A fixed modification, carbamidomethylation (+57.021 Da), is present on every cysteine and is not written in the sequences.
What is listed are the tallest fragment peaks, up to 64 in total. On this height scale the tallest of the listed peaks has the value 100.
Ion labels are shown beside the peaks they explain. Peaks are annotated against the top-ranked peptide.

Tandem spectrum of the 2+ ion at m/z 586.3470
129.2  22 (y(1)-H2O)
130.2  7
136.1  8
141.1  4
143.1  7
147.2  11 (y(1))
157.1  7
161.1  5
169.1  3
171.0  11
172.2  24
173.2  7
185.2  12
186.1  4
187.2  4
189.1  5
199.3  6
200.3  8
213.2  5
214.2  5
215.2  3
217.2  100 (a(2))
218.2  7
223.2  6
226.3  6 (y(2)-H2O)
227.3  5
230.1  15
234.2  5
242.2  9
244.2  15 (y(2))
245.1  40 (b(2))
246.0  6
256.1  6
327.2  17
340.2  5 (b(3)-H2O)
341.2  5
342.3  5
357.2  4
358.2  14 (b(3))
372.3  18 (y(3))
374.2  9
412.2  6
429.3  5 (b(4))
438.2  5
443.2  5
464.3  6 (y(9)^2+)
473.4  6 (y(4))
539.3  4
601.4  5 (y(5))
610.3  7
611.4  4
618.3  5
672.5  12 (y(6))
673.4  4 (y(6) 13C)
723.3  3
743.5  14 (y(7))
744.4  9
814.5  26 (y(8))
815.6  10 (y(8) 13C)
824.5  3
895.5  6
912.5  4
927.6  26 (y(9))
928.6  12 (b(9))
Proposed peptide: MILAAAQTKPK
Match probability: 99%
Modifications: none
Formula: C52H94N14O14S
Calculated monoisotopic mass: 1170.6795 Da
Error: -0.0 ppm
Share of listed intensity explained: 54%
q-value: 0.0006

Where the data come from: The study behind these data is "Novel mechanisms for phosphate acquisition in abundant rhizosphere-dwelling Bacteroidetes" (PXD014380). Sample from Flavobacterium sp. 316. Cultures in Minimal A medium (glucose) with 1.4 mM or 50 µM KH2PO4, harvested mid-exponential (~18 h); tryptic peptides, nanoLC reversed phase C18 (PepMap), Orbitrap Fusion, HCD with ion trap MS2, label-free quantification (MaxQuant). Experimental condition: strain: DSM2064 (UW101); treatment: phosphate deplete; dose: 50 µM KH2PO4; medium: Minimal A medium with glucose. Proteolysis: trypsin. Spectra were acquired on Orbitrap Fusion ETD. Expect fragment mass errors of up to 0.5 m/z.